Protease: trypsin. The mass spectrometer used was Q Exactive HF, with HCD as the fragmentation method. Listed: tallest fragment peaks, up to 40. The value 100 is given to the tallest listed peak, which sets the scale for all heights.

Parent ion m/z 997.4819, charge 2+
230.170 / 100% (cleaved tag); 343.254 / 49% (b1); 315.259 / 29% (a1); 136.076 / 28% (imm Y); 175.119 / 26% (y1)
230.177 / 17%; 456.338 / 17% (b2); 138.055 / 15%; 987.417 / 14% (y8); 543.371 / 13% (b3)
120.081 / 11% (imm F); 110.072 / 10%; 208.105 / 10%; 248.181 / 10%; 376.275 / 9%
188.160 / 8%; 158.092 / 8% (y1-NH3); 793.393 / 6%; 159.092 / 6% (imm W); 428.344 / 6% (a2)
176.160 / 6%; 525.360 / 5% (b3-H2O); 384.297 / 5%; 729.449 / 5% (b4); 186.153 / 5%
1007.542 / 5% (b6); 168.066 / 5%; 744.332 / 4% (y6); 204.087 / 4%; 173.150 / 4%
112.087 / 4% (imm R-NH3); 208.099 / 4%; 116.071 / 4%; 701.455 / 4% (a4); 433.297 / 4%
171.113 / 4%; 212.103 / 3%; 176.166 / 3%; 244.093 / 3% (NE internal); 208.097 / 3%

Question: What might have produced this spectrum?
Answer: (+229.16)-LISWYDNEFGYSN(+0.98)R, 0.95

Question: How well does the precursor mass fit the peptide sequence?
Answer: From the calculated m/z, 997.4783, an error of +3.6 ppm follows.